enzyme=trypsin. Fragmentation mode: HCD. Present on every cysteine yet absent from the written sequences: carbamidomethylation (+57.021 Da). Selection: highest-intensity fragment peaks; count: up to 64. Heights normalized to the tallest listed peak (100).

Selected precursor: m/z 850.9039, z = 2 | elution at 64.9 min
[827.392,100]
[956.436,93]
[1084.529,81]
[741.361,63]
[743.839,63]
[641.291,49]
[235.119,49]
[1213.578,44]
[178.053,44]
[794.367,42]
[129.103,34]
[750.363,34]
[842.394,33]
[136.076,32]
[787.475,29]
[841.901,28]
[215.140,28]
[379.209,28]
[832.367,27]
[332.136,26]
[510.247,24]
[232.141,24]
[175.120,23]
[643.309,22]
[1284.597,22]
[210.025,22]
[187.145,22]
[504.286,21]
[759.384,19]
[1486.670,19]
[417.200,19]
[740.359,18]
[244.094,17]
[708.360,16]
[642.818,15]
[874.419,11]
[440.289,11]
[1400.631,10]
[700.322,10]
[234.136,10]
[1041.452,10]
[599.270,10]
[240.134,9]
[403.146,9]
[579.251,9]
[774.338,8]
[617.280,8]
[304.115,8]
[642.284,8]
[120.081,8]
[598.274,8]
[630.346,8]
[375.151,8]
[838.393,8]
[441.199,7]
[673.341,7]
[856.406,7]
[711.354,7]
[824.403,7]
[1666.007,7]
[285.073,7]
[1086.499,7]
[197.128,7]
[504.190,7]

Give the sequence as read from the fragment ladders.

The neutral mass of the precursor (m/z 850.9039, 2+) is 1699.793 Da.

y ions, from the C-terminus, starting at water plus a proton (19.018):
y1 175.120: +156.102 = R
y2 232.141: +57.021 = G
y3 379.209: +147.068 = F
y4 510.247: +131.038 = M
y5 641.291: +131.044 = M
y6 740.359: +99.068 = V
y7 827.392: +87.033 = S
y8 956.436: +129.044 = E
y9 1084.529: +128.093 = K
y10 1213.578: +129.049 = E
y? 1486.670: +273.092 = possibly S + W (order not shown)
Subtracting the last y ion from MH+: 214.13 = possibly L/I + T (order not shown)

Start at 1.007 (a proton) and follow the b series from the N-terminus:
b2 215.140: +214.133 = possibly L/I + T (order not shown)
b4 417.200: +202.060 = possibly A + M, or D + S (order not shown)
b6 617.280: +200.080 = possibly A + E (order not shown)
b8 874.419: +257.139 = possibly E + K, or R + T (order not shown)

Between the cleavages of b 417.200 and y 1213.578, by the precursor mass: 71.03 = A

The steps fix (214.133 Da)(202.060 Da)AEKESVMMFGR, where a mass stands for residues that they leave open.

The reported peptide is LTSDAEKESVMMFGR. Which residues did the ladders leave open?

Gap 214.133 -> LT (214.132)
Gap 202.060 -> SD (202.059)
Calculated mass 1699.791 Da; observed 1699.793 Da.

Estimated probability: 0.99
Annotated peaks:
  827.392 y7+
  956.436 y8+
  1084.529 y9+
  743.839 y13++
  641.291 y5+
  1213.578 y10+
  794.367 y14++
  842.394 precursor-NH3++
  841.901 precursor-H2O++
  215.140 b2+
  379.209 y3+
  510.247 y4+
  232.141 y2+
  175.120 y1+
  187.145 a2+
  1486.670 y13+
  417.200 b4+
  740.359 y6+
  874.419 b8+
  700.322 y12++
  599.270 b6-H2O+
  403.146 SDAE internal
  617.280 b6+
  304.115 TSD internal
  120.081 immonium F
  375.151 TSDA internal
  856.406 b8-H2O+
  197.128 b2-H2O+